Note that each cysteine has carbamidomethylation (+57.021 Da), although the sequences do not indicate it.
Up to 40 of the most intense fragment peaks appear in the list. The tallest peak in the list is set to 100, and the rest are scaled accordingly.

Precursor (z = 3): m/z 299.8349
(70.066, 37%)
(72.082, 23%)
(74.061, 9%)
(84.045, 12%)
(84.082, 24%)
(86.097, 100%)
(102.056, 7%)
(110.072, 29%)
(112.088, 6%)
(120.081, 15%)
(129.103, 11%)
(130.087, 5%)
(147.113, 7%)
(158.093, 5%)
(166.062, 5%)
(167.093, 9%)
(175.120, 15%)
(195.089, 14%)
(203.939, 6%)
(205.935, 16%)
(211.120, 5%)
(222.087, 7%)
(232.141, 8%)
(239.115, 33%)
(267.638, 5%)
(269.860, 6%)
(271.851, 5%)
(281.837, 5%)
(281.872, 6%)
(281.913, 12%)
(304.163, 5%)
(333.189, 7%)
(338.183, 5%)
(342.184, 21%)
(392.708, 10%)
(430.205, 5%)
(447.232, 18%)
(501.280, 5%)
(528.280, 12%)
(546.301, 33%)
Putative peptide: LTHVNTGR [99%]
Elemental formula: C37H64N14O12; Calculated monoisotopic mass: 896.4828 Da; Backbone bonds with an ion: 7 of 7; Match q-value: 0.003; Observed mass: 896.483 Da; Order not shown by the fragments: none
Assigned peaks:
  175.12 y1
  232.14 y2
  333.19 y3
  447.23 y4
  546.30 y5
  342.18 y6^2+
  392.71 y7^2+
  158.09 y1-NH3
  430.21 y4-NH3
  211.12 int(TH-CO)
  239.12 int(TH)
  338.18 int(THV)
  72.08 imm V
  74.06 imm T
  86.10 imm L/I
  110.07 imm H
  112.09 imm R-NH3

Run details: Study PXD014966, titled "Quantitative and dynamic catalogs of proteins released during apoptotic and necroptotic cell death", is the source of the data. This sample is of Homo sapiens origin. Sample conditions: time: 7 h; method: label-free. Protease for the digest: trypsin. Acquired with HCD fragmentation.